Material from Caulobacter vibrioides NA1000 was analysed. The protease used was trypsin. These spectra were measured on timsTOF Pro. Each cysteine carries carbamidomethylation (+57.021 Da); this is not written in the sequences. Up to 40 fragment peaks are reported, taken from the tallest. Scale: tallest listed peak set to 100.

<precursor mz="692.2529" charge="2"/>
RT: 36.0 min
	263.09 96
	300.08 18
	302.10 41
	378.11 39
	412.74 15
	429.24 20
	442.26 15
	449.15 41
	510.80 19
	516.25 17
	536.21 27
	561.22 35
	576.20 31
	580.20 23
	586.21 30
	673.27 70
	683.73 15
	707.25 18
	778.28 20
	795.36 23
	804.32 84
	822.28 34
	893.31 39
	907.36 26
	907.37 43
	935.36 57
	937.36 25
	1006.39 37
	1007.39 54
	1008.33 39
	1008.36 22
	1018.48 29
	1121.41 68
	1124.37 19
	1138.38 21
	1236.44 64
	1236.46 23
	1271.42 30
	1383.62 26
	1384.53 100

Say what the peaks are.
263.09 y2 +DE | 378.11 y3 +D | 449.15 y4 +A | 580.20 y5 +M | 1008.33 y8 +CHM | 536.21 b4 | 673.27 b5 +H | 804.32 b6 +M | 935.36 b7 +M | 1006.39 b8 +A | 1121.41 b9 +D | 561.22 b9++ | 1236.44 b10 +D | 907.36 a7 | 683.73 prec-NH3++ | 302.10 internal-ADD | 576.20 internal-FCHM

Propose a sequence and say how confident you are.
IDFCHMMADDE (high, 99%)

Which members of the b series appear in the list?
b4, b5, b6, b7, b8, b9 and b10.

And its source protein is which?
GNAT-family holdfast biogenesis protein HfsK (hfsK, A0A0H3CE47), residues 113 to 123.

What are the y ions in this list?
y2, y3, y4, y5 and y8.

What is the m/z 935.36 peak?
Identity of m/z 935.36: b7 - the first 7 residues (IDFCHMM), charge 1+.